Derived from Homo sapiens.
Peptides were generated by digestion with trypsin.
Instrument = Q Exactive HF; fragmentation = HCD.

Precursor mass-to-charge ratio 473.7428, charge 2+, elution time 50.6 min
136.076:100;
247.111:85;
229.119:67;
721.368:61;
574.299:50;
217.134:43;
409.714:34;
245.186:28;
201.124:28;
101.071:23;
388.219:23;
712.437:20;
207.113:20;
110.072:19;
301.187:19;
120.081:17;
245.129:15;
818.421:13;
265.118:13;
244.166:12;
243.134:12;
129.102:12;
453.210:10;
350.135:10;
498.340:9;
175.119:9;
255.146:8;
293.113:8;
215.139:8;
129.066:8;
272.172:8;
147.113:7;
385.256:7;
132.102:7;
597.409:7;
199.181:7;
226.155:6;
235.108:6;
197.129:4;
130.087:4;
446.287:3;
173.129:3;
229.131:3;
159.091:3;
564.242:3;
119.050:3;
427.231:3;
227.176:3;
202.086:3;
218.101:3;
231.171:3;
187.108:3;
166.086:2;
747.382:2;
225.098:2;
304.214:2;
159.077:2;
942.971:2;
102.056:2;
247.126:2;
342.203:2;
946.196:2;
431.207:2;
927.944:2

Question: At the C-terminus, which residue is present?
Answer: K, that is, lysine.

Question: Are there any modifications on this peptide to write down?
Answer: None to report.

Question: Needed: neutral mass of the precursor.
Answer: Neutral mass = 2 × (m/z − 1.00728) = 945.471 Da.

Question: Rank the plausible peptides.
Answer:
1. GAPFWSGPK (0.99)

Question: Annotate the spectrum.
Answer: y6 = 721.368; y5 = 574.299; y7++ = 409.714; a2 = 101.071; y4 = 388.219; y3 = 301.187; Imm-F = 120.081; y7 = 818.421; y2 = 244.166; y1-H2O = 129.102; b2 = 129.066; y1 = 147.113; y2-H2O = 226.155; y1-NH3 = 130.087; Imm-W = 159.091; PFW internal = 431.207

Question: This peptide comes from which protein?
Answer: Ubiquitin-like modifier-activating enzyme 1 (UBA1, P22314), residues 738 to 746.

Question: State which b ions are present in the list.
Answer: b2.